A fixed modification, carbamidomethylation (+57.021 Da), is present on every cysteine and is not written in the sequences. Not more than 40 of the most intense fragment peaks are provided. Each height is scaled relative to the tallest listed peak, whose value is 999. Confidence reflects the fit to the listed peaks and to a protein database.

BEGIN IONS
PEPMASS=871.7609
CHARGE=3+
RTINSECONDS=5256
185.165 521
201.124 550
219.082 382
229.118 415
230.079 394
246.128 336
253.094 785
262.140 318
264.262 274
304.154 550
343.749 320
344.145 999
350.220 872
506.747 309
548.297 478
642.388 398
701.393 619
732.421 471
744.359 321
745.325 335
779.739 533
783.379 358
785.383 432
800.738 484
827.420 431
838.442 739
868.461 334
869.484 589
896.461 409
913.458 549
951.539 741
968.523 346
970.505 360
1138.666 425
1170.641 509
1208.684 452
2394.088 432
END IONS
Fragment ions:
m/z 201.124: a2
m/z 229.118: b2
m/z 344.145: b3
m/z 701.393: y5
m/z 838.442: y6
m/z 913.458: y15(2+)
m/z 951.539: y7
m/z 1208.684: y10
Assignment: VEDMAELTCLNEASVLHNLK[+42.0106]ER (prob. 90%)
Mods: acetylation on K20
Calculated monoisotopic mass: 2612.2574 Da
Mass error: +1.3 ppm
Explained intensity: 29%
Backbone bonds with an ion: 7 of 21
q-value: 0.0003
Protein: Myosin-9 (MYH9, P35579)
Stretches of unproven order: V1-E2, M4-L7, T8-E12, A13-V15, N18-R22
Another precursor seems to contribute: VIHDNFGIVEGLM[+15.9949]TTVHAITATQK/3 at m/z 871.12, with b3 350.220, y7 732.421, b7 783.379, y8 869.484, b8 896.461, y11 1170.641

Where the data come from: Organism: Homo sapiens. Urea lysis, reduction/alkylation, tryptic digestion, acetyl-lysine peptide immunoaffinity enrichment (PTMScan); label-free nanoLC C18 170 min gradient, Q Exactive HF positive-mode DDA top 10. The sample: strain: SGBS; material: differentiating adipocytes (cells); treatment: adipogenic differentiation; extract: acetyl-lysine immunoaffinity enriched peptides. Protease used: trypsin. The mass spectrometer used for acquisition was Q Exactive HF.